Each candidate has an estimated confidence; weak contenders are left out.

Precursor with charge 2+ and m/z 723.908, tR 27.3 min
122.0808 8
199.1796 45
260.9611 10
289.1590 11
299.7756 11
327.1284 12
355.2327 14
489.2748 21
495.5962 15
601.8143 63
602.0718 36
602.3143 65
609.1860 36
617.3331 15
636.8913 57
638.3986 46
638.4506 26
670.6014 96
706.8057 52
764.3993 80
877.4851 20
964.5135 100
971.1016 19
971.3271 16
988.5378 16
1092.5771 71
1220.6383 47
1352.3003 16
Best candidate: LIQQSIFQTVNR
Chance of being right: 99%
Formula: C64H107N19O19 | Explained intensity: 54% | Bonds covered: 8 of 11 | Observed mass: 1445.801 Da
Matched peaks: [(199.1796, "a2+"), (289.1590, "y2+"), (355.2327, "b3+"), (489.2748, "y4+"), (601.8143, "y10-H2O++"), (602.3143, "y10-NH3++"), (617.3331, "y5+"), (764.3993, "y6+"), (877.4851, "y7+"), (964.5135, "y8+"), (1092.5771, "y9+"), (1220.6383, "y10+")]

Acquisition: Sample: Spironucleus salmonicida. The study looks at the endocytic system of Giardia lamblia and related metamonads, including clathrin heavy chain (CHC) and light chain across lineages. For Spironucleus salmonicida, HA-tagged CHC interactors were identified by native (non-cross-linked) co-immunoprecipitation, with co-IPs from non-transgenic wild-type parasites as controls. Experimental condition: extract: native anti-HA co-immunoprecipitation eluate. The proteins were cleaved with trypsin. Spectra were acquired on Orbitrap Fusion Lumos.